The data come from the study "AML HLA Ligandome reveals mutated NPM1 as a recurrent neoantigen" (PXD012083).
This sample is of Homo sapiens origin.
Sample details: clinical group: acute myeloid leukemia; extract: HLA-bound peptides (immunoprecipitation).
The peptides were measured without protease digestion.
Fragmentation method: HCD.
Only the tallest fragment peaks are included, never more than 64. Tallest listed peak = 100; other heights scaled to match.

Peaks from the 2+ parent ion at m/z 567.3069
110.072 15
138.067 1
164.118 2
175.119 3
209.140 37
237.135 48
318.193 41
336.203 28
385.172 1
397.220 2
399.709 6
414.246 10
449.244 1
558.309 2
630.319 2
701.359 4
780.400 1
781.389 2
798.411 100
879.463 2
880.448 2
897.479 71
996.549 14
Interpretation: HVVPASEPAAR - 0.99
Formula: C49H80N16O15 | Calculated mass: 1132.5989 Da | Matched intensity: 99% | Bond coverage: 7 of 10 | Protein's organism: Homo sapiens
Ions assigned: y1 175.12; y4 414.25; y6 630.32; y7 701.36; y8 798.41; y8^2+ 399.71; y9 897.48; y9^2+ 449.24; y10 996.55; b2 237.14; b3 336.20; y4-17 397.22; y8-18 780.40; y8-17 781.39; y9-18 879.46; y9-17 880.45; b3-18 318.19; a2 209.14; internal PASE 385.17; Imm-H 110.07